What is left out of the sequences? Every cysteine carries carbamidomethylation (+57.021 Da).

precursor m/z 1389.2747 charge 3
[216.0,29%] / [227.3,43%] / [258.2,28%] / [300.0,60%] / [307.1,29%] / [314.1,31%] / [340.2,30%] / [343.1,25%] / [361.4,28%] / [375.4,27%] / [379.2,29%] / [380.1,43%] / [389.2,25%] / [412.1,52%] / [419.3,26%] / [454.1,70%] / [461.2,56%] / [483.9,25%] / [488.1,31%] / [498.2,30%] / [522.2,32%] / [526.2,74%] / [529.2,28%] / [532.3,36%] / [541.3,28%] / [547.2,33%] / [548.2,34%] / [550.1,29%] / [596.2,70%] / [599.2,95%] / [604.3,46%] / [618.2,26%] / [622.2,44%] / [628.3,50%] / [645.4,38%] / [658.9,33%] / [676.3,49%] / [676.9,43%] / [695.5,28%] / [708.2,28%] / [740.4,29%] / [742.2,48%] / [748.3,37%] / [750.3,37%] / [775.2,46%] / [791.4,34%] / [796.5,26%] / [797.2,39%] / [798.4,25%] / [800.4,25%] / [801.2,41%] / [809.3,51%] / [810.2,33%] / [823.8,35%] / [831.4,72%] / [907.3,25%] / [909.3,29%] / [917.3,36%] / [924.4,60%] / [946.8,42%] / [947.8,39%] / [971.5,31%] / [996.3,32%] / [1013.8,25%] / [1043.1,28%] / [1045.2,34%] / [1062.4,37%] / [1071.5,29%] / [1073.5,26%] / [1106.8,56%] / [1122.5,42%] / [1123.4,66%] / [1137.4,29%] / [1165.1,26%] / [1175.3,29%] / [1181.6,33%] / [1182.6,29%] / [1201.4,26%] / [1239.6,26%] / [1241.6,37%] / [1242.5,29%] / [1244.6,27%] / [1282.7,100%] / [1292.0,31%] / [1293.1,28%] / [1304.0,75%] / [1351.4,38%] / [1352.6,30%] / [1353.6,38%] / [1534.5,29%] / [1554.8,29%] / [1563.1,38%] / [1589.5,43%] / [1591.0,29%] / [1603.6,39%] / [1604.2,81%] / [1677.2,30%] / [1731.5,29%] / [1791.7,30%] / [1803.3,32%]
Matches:
1. YTNNASYFPGFTPQIDM[Oxidation]FYETPVDGSPADDSFDRER [90%]
PTMs: oxidation on M17
Molecular formula: C185H257N45O64S
Monoisotopic mass: 4164.7960 Da
Measured neutral mass: 4164.802 Da
Stretches of unproven order: Y1-N3, N4-Y7, G10-P13, Q14-D16, M17-Y19, E20-D24, G25-D29, S31-R36
Marked peaks: 809.3: y6, 924.4: y7, 1351.4: y12, 1175.3: y20²⁺, 1353.6: y23²⁺, 1554.8: y27²⁺, 1603.6: y28²⁺, 1677.2: y29²⁺, 379.2: b3, 1137.4: b19²⁺, 907.3: y7-NH3, 1244.6: b11-H2O, 810.2: y6 M+1, 1352.6: y12 M+1

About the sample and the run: Sample from Trichodesmium erythraeum IMS101. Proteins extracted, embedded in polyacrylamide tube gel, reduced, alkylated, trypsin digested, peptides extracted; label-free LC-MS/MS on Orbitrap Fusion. Conditions of this sample: strain: IMS101. Protease: trypsin. Note that the instrument was Orbitrap Fusion. MS2 resolution: low (0.5 m/z tolerance).